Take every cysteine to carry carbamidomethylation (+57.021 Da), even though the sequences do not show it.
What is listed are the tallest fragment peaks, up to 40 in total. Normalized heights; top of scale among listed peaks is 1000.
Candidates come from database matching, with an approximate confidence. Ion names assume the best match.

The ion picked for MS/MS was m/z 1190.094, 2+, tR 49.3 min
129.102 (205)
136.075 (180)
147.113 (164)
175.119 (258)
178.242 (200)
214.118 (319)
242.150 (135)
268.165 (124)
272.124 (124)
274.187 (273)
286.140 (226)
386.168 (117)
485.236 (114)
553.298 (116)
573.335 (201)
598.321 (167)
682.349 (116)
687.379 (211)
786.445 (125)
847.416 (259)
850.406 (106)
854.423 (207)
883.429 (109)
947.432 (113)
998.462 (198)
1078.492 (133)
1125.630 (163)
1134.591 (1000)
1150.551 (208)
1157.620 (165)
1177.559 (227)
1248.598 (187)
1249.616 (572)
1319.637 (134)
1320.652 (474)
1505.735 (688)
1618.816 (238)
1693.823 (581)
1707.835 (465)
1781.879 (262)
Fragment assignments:
175.119,y1
274.187,y2
573.335,y5
687.379,y6
786.445,y7
1134.591,y10
1249.616,y11
1320.652,y12
1505.735,y14
1618.816,y15
1781.879,y16
214.118,b2
485.236,b5
598.321,b6
272.124,internal-VDG
286.140,internal-DGI
386.168,internal-NVDG
136.075,Y immonium
Potential peptides:
1) VNVDGIYLGQAN[+0.9840]GYQVNGLEVR, 0.99
Modifications: deamidation on N12 | Elemental formula: C104H163N29O35 | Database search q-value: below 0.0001 | Observed mass: 2378.173 Da | Order taken from the database: V1-N2, V3-G5, G9-Q10, G13-Q15, G18-E20

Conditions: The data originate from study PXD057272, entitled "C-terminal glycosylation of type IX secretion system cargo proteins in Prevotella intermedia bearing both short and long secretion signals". Organism: Prevotella intermedia ATCC 25611 = DSM 20706. Sample details: strain: ATCC 25611; medium: brain-heart infusion and tryptic soy broth with hemin, vitamin K and cysteine; time: 24 h growth. The digestion used trypsin. Recorded on Orbitrap Fusion Lumos.